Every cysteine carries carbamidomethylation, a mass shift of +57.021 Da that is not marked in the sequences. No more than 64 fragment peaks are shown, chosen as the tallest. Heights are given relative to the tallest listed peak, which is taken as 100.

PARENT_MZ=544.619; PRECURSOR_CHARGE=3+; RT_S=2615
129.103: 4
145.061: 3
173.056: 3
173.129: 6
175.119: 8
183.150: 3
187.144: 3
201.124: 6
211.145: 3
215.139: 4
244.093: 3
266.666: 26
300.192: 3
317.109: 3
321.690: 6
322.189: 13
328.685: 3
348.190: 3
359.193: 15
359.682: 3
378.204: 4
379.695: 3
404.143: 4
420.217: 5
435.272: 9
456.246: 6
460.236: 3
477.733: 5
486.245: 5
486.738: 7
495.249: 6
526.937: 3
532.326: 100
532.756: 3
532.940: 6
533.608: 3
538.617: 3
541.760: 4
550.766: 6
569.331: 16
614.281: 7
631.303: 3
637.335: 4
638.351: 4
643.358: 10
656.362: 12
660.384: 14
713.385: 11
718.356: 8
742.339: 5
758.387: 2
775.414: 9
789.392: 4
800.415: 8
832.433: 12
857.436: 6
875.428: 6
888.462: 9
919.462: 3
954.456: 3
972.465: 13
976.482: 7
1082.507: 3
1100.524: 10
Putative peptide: KTEPLSGSGDQPLFR [99%]
Modified residues: none | Formula: C71H114N20O24 | Intensity explained: 80% | Backbone bonds with an ion: 12 of 14 | Species: Homo sapiens
Peaks accounted for: 145.061 -> internal SG | 173.056 -> internal GD | 173.129 -> internal LS-CO | 175.119 -> y1 | 183.150 -> internal PL-CO | 201.124 -> internal LS | 211.145 -> internal PL | 244.093 -> internal DQ | 266.666 -> y4++ | 317.109 -> internal GSGD | 322.189 -> y2 | 328.685 -> b6++ | 348.190 -> b7-H2O++ | 359.193 -> b3 | 379.695 -> y6-NH3++ | 420.217 -> b9-H2O++ | 435.272 -> y3 | 456.246 -> b4 | 460.236 -> y8++ | 477.733 -> b10-H2O++ | 486.738 -> b10++ | 532.326 -> y4 | 538.617 -> precursor-H2O+++ | 541.760 -> b11-H2O++ | 550.766 -> b11++ | 569.331 -> b5 | 637.335 -> y12++ | 638.351 -> b6-H2O | 643.358 -> y5-NH3 | 656.362 -> b6 | 660.384 -> y5 | 713.385 -> b7 | 758.387 -> y6-NH3 | 775.414 -> y6 | 800.415 -> b8 | 832.433 -> y7 | 857.436 -> b9 | 919.462 -> y8 | 954.456 -> b10-H2O | 972.465 -> b10 | 976.482 -> y9 | 1082.507 -> b11-H2O | 1100.524 -> b11

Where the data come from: The sample is from Homo sapiens. Fragmentation used: HCD.